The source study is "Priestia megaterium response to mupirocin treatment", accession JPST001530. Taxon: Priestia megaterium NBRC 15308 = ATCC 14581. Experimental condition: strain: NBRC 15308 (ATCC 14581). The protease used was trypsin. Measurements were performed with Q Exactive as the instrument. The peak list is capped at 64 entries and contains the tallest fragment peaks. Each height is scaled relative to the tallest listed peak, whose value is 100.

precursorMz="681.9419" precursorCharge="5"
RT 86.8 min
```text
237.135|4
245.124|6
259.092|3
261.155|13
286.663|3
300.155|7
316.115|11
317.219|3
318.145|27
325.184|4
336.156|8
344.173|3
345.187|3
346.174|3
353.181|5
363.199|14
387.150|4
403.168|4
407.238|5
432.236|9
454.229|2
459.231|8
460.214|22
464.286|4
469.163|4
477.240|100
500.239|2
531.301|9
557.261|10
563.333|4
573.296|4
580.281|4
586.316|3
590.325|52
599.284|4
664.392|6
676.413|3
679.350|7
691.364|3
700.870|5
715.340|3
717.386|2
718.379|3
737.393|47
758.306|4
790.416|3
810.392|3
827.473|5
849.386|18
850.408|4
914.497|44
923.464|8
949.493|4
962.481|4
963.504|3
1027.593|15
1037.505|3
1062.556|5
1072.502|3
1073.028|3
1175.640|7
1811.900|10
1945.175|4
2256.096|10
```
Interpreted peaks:
477.240  y(4)
590.325  y(5)
737.393  y(6)
460.214  y(4)-NH3
363.199  y(3)
316.115  GEE internal
557.261  b(6)
2256.096  b(22)
459.231  y(4)-H2O
923.464  y(8)
300.155  b(3)
1175.640  b(12)
245.124  y(2)-NH3
1062.556  b(11)
407.238  GIVH internal
237.135  VH internal
387.150  GEEA internal
573.296  y(5)-NH3
346.174  y(3)-NH3
790.416  b(23)+++
963.504  b(10)
691.364  b(14)-H2O++
345.187  y(3)-H2O
286.663  y(5)-H2O++
259.092  EE internal
1037.505  y(9)
500.239  b(5)
Assignment: IGEEAGIVHGVIHSVAFAHSEDLNGEFINTSR (90%)
Molecular formula: C149H229N43O49; Mass error: -0.5 ppm; Matched intensity: 57%; Bond coverage: 13 of 31; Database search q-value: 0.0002; Observed mass: 3404.673 Da
Likely co-fragmented peptide: STFISYTVFVAK, charge 2, m/z 681.87; its peaks: y(3) 317.219, b(3) 336.156, y(4) 464.286, y(8) 914.497